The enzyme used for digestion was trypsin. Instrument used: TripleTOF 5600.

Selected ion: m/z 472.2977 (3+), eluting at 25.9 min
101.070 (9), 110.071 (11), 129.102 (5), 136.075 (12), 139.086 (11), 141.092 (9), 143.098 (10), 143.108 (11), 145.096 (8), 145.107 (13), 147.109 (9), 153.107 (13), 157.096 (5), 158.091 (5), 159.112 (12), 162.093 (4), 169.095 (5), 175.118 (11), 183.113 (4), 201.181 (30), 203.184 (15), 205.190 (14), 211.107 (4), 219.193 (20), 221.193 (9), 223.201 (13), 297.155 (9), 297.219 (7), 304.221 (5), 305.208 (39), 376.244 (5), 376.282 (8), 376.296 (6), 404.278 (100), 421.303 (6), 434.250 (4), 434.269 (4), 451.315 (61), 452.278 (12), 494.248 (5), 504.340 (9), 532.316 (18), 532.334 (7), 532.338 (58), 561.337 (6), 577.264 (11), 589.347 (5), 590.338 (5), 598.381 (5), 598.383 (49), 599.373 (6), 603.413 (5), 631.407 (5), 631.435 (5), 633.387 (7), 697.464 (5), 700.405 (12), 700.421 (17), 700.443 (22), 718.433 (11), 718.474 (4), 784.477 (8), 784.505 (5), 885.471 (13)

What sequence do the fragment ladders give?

The precursor, m/z 472.2977 with charge state 3+, has neutral mass 1413.871 Da.

Here is the y series, read from the C-terminus and starting from water plus a proton (19.018):
y1 451.315: +432.297 = K(+304.21)
y2 598.383: +147.068 = F
y3 697.464: +99.081 = V
y4 784.477: +87.013 = S
Delta mass, final y ion to intact peptide (MH+): 630.40 = unidentified residues

The b series is read from the N-terminus and starts from a proton (1.007):
b1 404.278: +403.271 = V with the terminal +304.21
b2 532.338: +128.060 = Q
b3 631.407: +99.069 = V
b4 718.433: +87.026 = S
MH+ - H2O - last b ion: 678.43 = unidentified residues

Sequence matched: (itraq8)-VQVSVFK(itraq8) (theoretical mass 1413.881 Da).

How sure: 0.99
Identified fragments: y1 +K(itraq8) (451.315); y2 +F (598.383); y3 +V (697.464); y4 +S (784.477); b1 +(itraq8)-V (404.278); b2 +Q (532.338); b3 +V (631.407); b4 +S (718.433); b4-H2O (700.421); a1 (376.282); a2 (504.340); a3 (603.413); imm(Q) (101.070); whole tag (305.208)